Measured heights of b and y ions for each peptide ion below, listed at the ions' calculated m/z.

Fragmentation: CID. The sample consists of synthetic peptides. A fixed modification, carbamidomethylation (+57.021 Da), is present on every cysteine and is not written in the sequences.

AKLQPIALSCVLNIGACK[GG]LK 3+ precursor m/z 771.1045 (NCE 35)
260.20 2 y2
313.22 2 b3
367.20 1 y5(2+)
395.72 2 y6(2+)
418.27 2 b8(2+)
441.28 8 b4
452.26 6 y7(2+)
461.79 1 b9(2+)
502.33 5 y3
509.28 4 y8(2+)
538.33 2 b5
541.80 3 b10(2+)
565.82 6 y9(2+)
591.34 11 b11(2+)
615.36 3 y10(2+)
647.88 5 b12(2+)
651.42 9 b6
662.37 16 y4
695.37 8 y11(2+)
704.90 12 b13(2+)
722.46 10 b7
733.40 34 y5
738.89 10 y12(2+)
761.44 10 b14(2+)
790.42 100 y6
795.43 5 y13(2+)
825.47 4 b16(2+)
830.95 4 y14(2+)
835.54 9 b8
887.49 2 y15(2+)
903.51 18 y7
905.49 4 b17(2+)
922.57 4 b9
936.02 17 y16(2+)
1000.04 6 y17(2+)
1017.55 29 y8
1026.56 9 b18(2+)
1056.59 21 y18(2+)
1082.60 12 b10
1083.10 15 b19(2+)
1130.64 11 y9
1181.67 9 b11
1229.70 1 y10
1294.76 6 b12
1408.80 2 b13

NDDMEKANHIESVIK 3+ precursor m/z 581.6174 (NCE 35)
230.08 15 b2
260.20 3 y2
345.10 12 b3
413.25 16 y7(2+)
446.30 7 y4
459.68 2 b8(2+)
470.27 7 y8(2+)
476.14 3 b4
505.79 63 y9(2+)
528.21 22 b9(2+)
569.83 100 y10(2+)
575.34 30 y5
584.76 1 b10(2+)
605.19 7 b5
634.35 23 y11(2+)
649.28 5 b11(2+)
688.42 25 y6
692.79 10 b12(2+)
699.87 54 y12(2+)
733.28 11 b6
742.33 15 b13(2+)
757.39 63 y13(2+)
798.87 25 b14(2+)
804.32 2 b7
814.90 48 y14(2+)
825.48 4 y7
918.36 7 b8
939.53 5 y8
1010.56 3 y9

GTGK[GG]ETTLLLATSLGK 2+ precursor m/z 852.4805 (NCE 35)
317.22 8 y3
401.76 1 y8(2+)
404.25 30 y4
451.73 1 b8(2+)
458.24 21 b4
505.30 47 y5
508.27 1 b9(2+)
559.34 4 y11(2+)
564.82 1 b10(2+)
576.34 88 y6
587.28 28 b5
600.34 2 b11(2+)
623.87 1 y12(2+)
650.86 2 b12(2+)
688.33 22 b6
689.42 93 y7
694.38 2 b13(2+)
744.94 35 y13(2+)
750.92 3 b14(2+)
773.45 63 y14(2+)
779.43 4 b15(2+)
789.37 19 b7
802.50 89 y8
823.97 10 y15(2+)
902.46 38 b8
915.59 54 y9
1015.54 47 b9
1016.64 68 y10
1117.68 100 y11
1128.63 54 b10
1199.66 33 b11
1246.73 100 y12
1300.71 21 b12
1387.74 5 b13
1488.86 1 y13
1500.83 7 b14
1557.85 5 b15

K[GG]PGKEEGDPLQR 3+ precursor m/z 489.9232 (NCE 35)
175.12 3 y1
257.16 13 y4(2+)
303.18 5 y2
314.67 1 y5(2+)
327.68 3 b5(2+)
340.20 5 b2
343.19 1 y6(2+)
392.20 7 b6(2+)
397.22 2 b3
416.26 6 y3
420.71 4 b7(2+)
472.23 7 y8(2+)
478.23 100 b8(2+)
513.31 63 y4
525.31 6 b4
526.75 1 b9(2+)
564.79 10 y10(2+)
583.30 4 b10(2+)
613.31 24 y11(2+)
628.34 4 y5
647.33 5 b11(2+)
654.36 2 b5
685.36 9 y6
783.40 2 b6
814.41 2 y7
955.45 4 b8

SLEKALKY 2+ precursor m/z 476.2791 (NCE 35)
182.08 46 y1
201.12 50 b2
229.63 1 b4(2+)
310.18 30 y2
311.70 7 y5(2+)
330.17 10 b3
376.22 21 y6(2+)
385.74 27 b7(2+)
423.26 13 y3
432.76 20 y7(2+)
458.26 20 b4
494.30 23 y4
529.30 20 b5
622.39 42 y5
642.38 100 b6
751.43 92 y6
770.48 57 b7

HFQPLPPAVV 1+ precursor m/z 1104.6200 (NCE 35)
413.19 8 b3
482.30 100 y5
595.38 8 y6
623.33 54 b5
692.43 43 y7
720.38 3 b6
817.44 8 b7
820.49 24 y8
888.47 19 b8
967.56 5 y9
987.54 95 b9

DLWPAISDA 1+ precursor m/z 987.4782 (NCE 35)
405.20 1 y4
415.20 5 b3
512.25 3 b4
573.29 100 y6
583.29 11 b5
696.37 70 b6
759.37 27 y7
783.40 21 b7
872.45 2 y8
898.43 17 b8

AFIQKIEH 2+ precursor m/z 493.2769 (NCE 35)
156.08 15 y1
219.11 30 b2
285.12 5 y2
294.68 2 b5(2+)
327.68 2 y5(2+)
332.20 12 b3
351.22 1 b6(2+)
384.22 100 y6(2+)
398.20 15 y3
415.74 6 b7(2+)
457.76 38 y7(2+)
460.26 9 b4
526.30 36 y4
588.35 6 b5
654.36 44 y5
701.43 14 b6
767.44 59 y6
830.48 41 b7

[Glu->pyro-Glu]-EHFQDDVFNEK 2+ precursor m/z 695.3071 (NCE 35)
249.10 68 b2
276.16 7 y2
390.20 29 y3
396.17 50 b3
497.73 2 y8(2+)
524.23 46 b4
537.27 66 y4
571.26 7 y9(2+)
622.25 6 b10(2+)
636.34 52 y5
639.25 46 b5
751.36 55 y6
754.28 66 b6
853.35 63 b7
866.39 100 y7
994.45 66 y8
1000.42 32 b8
1114.46 17 b9
1141.52 85 y9
1243.50 18 b10

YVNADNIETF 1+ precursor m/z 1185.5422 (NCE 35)
448.22 5 b4
563.25 12 b5
623.30 5 y5
677.29 21 b6
738.33 6 y6
790.37 77 b7
809.37 6 y7
919.42 62 b8
923.41 27 y8
1020.46 100 b9

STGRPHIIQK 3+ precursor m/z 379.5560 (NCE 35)
147.11 2 y1
189.09 5 b2
251.17 2 y4(2+)
275.17 2 y2
318.66 9 b6(2+)
368.23 31 y6(2+)
388.26 5 y3
402.21 3 b4
431.75 5 b8(2+)
474.79 100 y8(2+)
495.78 14 b9(2+)
499.26 1 b5
501.34 6 y4
525.31 12 y9(2+)
636.32 4 b6
749.41 1 b7

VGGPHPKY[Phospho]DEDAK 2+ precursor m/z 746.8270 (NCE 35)
218.15 11 y2
333.18 6 y3
448.23 37 b5
462.22 20 y4
516.22 4 b9(2+)
523.22 2 y8(2+)
545.28 2 b6
577.25 3 y5
580.74 3 b10(2+)
591.74 7 y9(2+)
638.26 23 b11(2+)
640.27 11 y10(2+)
668.78 42 y11(2+)
673.38 40 b7
697.29 16 y12(2+)
820.28 5 y6
916.41 3 b8
948.37 6 y7
1031.43 43 b9
1045.42 55 y8
1160.48 15 b10
1182.48 2 y9
1275.50 100 b11
1346.54 23 b12

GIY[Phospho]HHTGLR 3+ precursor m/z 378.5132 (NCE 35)
171.11 5 b2
175.12 2 y1
276.10 2 b4(2+)
292.17 8 y5(2+)
345.22 17 y3
360.70 16 y6(2+)
395.16 4 b6(2+)
414.14 3 b3
446.27 11 y4
480.21 2 b8(2+)
482.21 100 y7(2+)
551.20 4 b4
583.33 5 y5